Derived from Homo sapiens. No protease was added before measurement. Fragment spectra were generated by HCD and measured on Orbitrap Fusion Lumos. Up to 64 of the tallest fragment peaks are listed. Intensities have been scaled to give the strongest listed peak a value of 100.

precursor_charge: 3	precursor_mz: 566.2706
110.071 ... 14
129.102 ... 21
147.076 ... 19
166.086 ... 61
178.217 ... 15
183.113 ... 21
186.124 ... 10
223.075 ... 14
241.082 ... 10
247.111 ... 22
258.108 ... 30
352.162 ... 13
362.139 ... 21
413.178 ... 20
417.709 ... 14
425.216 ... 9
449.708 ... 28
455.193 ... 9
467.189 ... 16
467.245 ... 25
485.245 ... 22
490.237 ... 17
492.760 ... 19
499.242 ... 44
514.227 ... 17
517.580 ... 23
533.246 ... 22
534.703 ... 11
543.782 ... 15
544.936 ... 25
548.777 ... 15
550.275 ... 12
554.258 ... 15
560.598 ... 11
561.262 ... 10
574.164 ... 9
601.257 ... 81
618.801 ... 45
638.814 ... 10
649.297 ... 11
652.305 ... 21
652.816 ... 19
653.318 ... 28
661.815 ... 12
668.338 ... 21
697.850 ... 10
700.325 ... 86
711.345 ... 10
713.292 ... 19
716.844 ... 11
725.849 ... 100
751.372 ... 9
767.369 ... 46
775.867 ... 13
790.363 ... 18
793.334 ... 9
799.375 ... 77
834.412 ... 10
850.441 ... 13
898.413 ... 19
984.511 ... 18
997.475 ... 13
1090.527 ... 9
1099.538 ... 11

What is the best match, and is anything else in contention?
#1 VM[Oxidation]DVHDGKVVSTHEQ [99%]

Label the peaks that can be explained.
110.07 imm H
147.08 y1
183.11 b2-64
186.12 internal GK
247.11 b2
258.11 y2-18
352.16 internal DVH
362.14 b3
413.18 y3
425.22 internal VSTH
449.71 b8^2
467.19 internal DVHD
490.24 b9-18^2
492.76 y9^2
499.24 b9^2
514.23 y4
533.25 y14^3
544.94 p-64^3
548.78 b10^2
550.28 y10^2
560.60 p-17^3
601.26 y5
618.80 y11^2
649.30 b6-64
668.34 y12^2
700.33 y6
711.35 b13^2
713.29 b6
716.84 y13-18^2
725.85 y13^2
767.37 y14-64^2
775.87 b14^2
790.36 y14-18^2
799.38 y14^2
834.41 b8-64
898.41 b8
984.51 y9
997.48 b9
1099.54 y10